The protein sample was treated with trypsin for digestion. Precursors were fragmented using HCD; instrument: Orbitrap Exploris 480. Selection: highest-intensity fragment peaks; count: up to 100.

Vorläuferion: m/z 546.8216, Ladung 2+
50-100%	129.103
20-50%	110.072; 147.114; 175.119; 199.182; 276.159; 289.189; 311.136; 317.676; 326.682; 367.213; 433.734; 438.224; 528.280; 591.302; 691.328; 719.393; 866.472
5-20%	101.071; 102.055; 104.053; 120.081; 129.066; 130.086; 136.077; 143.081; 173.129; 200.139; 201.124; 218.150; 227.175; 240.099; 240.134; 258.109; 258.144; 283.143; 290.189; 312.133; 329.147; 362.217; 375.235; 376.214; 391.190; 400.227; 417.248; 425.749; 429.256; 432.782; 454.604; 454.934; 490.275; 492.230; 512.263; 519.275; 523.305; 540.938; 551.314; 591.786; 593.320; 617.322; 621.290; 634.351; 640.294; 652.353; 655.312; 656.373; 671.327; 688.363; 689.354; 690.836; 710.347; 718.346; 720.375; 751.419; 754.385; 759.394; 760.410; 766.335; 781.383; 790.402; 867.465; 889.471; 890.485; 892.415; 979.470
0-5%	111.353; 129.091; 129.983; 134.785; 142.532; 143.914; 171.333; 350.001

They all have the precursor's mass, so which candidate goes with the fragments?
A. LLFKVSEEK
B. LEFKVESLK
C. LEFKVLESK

LLFKVSEEK, candidate A. Matched b and y fragment ions: 9 for A, 3 for B and 3 for C.

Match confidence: secure, 99%
Annotation: 102.055: imm(E) | 120.081: imm(F) | 129.103: y1-H2O | 130.086: y1-NH3 | 147.114: y1 | 199.182: a2 | 227.175: b2 | 258.144: y2-H2O | 276.159: y2 | 433.734: y7^2+ | 490.275: y8^2+ | 492.230: y4 | 591.302: y5 | 719.393: y6 | 866.472: y7
Probably mixed in: RGSHITVVVGDKKED, 3+, precursor 547.30. Ions: 438.224: b4 | 519.275: y4 | 652.353: b6 | 691.328: y6 | 751.419: b7